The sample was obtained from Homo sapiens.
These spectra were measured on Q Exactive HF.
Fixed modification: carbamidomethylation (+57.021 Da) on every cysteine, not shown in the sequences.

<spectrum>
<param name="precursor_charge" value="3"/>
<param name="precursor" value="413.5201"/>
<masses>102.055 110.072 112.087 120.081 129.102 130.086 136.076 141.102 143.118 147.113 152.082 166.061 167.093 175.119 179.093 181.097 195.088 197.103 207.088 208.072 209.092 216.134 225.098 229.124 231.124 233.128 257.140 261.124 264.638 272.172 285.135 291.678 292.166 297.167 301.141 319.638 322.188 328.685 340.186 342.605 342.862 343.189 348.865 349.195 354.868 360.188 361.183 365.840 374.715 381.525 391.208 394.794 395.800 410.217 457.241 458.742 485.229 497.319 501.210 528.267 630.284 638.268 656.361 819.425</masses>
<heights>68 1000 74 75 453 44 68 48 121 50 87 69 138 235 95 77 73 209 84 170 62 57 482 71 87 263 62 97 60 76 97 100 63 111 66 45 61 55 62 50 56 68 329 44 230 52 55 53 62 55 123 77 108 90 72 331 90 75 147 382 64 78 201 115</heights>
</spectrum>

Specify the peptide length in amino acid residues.
Length: 9 residues.

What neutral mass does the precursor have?
1237.538 Da, from (m/z − 1.00728) × 3.

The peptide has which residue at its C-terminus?
R = arginine.

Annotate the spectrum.
175.119 -> y1 +R, 322.188 -> y2 +F, 225.098 -> b2 +SH, 485.229 -> b4 +PY, 391.208 -> y3-H3PO4, 528.267 -> y4-H3PO4, 264.638 -> y4-H3PO4(2+), 656.361 -> y5-H3PO4, 328.685 -> y5-H3PO4(2+), 819.425 -> y6-H3PO4, 410.217 -> y6-H3PO4(2+), 458.742 -> y7-H3PO4(2+), 207.088 -> b2-H2O, 197.103 -> a2, 233.128 -> int. PY-CO, 261.124 -> int. PY, 292.166 -> int. YK, 110.072 -> imm H, 112.087 -> imm R-NH3, 120.081 -> imm F, 136.076 -> imm Y

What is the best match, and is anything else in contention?
SHPYKHS(+79.97)FR - 99%